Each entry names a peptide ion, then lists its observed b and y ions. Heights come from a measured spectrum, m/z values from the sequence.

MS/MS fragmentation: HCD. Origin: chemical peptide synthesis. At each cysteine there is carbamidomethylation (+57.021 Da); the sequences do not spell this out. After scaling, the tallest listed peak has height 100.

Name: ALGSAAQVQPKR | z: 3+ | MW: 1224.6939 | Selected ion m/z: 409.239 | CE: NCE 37
#  Ion m/z  Abundance  label
1  175.12  55.9  y1
2  185.13  27.1  b2
3  200.64  1.1  y3^2
4  242.15  2.7  b3
5  303.21  5.4  y2
6  314.20  2.6  y5^2
7  329.18  1.0  b4
8  378.23  3.3  y6^2
9  400.27  100.0  y3
10  413.75  9.9  y7^2
11  449.27  3.8  y8^2
12  492.78  1.4  y9^2
13  521.29  2.7  y10^2
14  528.33  54.8  y4
15  627.39  94.2  y5
16  755.45  56.3  y6
17  826.49  41.4  y7
18  897.53  11.6  y8
19  1041.58  1.4  y10

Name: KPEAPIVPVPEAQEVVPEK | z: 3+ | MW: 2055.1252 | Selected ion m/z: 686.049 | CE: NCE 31
#  Ion m/z  Abundance  label
1  147.11  6.4  y1
2  226.15  3.2  b2
3  276.16  1.4  y2
4  355.20  1.5  b3
5  368.22  5.6  b7^2
6  373.21  48.7  y3
7  416.75  10.0  b8^2
8  426.23  3.5  b4
9  466.28  0.9  b9^2
10  472.28  11.0  y4
11  523.29  1.7  b5
12  563.29  55.8  y10^2
13  571.34  5.1  y5
14  636.37  31.4  b6
15  700.39  6.2  y6
16  735.44  100.0  b7
17  743.40  1.2  b14^2
18  828.45  6.1  y7
19  832.49  1.5  b8
20  899.48  15.3  y8
21  931.56  33.2  b9
22  1028.53  6.7  y9
23  1125.58  43.0  y10
24  1321.70  1.6  y12

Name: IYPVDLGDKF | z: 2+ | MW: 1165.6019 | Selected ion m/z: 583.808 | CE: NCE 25
#  Ion m/z  Abundance  label
1  166.09  1.9  y1
2  277.15  22.2  b2
3  294.18  1.0  y2
4  374.21  0.6  b3
5  409.21  0.4  y3
6  445.73  100.0  y8^2
7  466.23  2.3  y4
8  473.28  0.3  b4
9  527.27  9.1  y9^2
10  579.31  3.3  y5
11  588.30  0.2  b5
12  694.34  8.1  y6
13  701.39  0.4  b6
14  758.41  0.1  b7
15  793.41  3.4  y7
16  873.44  0.5  b8
17  890.46  81.2  y8
18  1001.53  0.2  b9
19  1053.53  2.2  y9

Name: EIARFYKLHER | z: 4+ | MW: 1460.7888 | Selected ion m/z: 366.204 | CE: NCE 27
#  Ion m/z  Abundance  label
1  175.12  22.6  y1
2  221.11  12.9  y3^2
3  277.66  8.8  y4^2
4  304.16  12.6  y2
5  341.70  7.2  y5^2
6  383.55  36.7  y8^3
7  407.23  100.0  y9^3
8  423.24  10.3  y6^2
9  441.22  33.6  y3
10  444.92  10.5  y10^3
11  496.77  9.7  y7^2
12  554.30  22.9  y4
13  610.34  2.5  y9^2
14  682.40  6.5  y5

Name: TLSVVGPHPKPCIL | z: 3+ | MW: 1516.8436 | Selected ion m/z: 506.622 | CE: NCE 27
#  Ion m/z  Abundance  label
1  132.10  1.4  y1
2  215.14  14.2  b2
3  245.19  1.1  y2
4  302.17  1.7  b3
5  364.21  0.5  y6^2
6  401.24  0.4  b4
7  405.22  0.3  y3
8  432.74  0.7  y7^2
9  481.27  2.0  y8^2
10  502.27  4.3  y4
11  509.78  7.3  y9^2
12  559.31  14.5  y10^2
13  608.85  7.1  y11^2
14  630.36  0.4  y5
15  652.36  100.0  y12^2
16  693.88  0.3  b13^2
17  708.91  4.7  y13^2
18  727.42  7.1  y6
19  864.48  0.6  y7
20  961.53  2.3  y8
21  1018.55  3.1  y9
22  1117.62  1.7  y10

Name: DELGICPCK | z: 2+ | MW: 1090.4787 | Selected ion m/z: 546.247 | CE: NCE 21
#  Ion m/z  Abundance  label
1  147.11  7.5  y1
2  245.08  87.3  b2
3  307.14  2.2  y2
4  358.16  27.2  b3
5  367.67  2.1  y6^2
6  404.20  26.5  y3
7  415.18  24.8  b4
8  424.21  53.2  y7^2
9  528.27  19.6  b5
10  564.23  52.9  y4
11  677.31  16.0  y5
12  688.30  7.2  b6
13  734.33  100.0  y6
14  847.42  45.4  y7
15  945.38  4.6  b8

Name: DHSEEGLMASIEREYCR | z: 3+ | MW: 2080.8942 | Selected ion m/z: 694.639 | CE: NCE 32
#  Ion m/z  Abundance  label
1  175.12  29.0  y1
2  235.09  5.4  b4^2
3  253.09  72.7  b2
4  340.13  10.1  b3
5  498.21  4.0  y3
6  592.28  3.9  y9^2
7  657.80  4.6  y10^2
8  742.85  26.2  y12^2
9  807.37  26.2  y13^2
10  871.90  24.4  y14^2
11  915.41  100.0  y15^2

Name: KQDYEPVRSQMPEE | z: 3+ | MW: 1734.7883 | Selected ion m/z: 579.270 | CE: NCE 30
#  Ion m/z  Abundance  label
1  148.06  45.5  y1
2  257.16  2.1  b2
3  277.10  4.8  y2
4  332.65  1.3  b5^2
5  372.19  4.5  b3
6  374.16  49.4  y3
7  505.20  2.2  y4
8  508.76  2.4  b8^2
9  535.25  3.5  b4
10  552.28  3.1  b9^2
11  616.31  56.3  b10^2
12  664.29  10.4  b5
13  681.83  100.0  b11^2
14  730.35  5.2  b12^2
15  794.87  35.9  b13^2
16  860.41  1.5  b7
17  876.39  1.0  y7
18  975.46  1.9  y8
19  1072.51  1.0  y9
20  1231.61  2.5  b10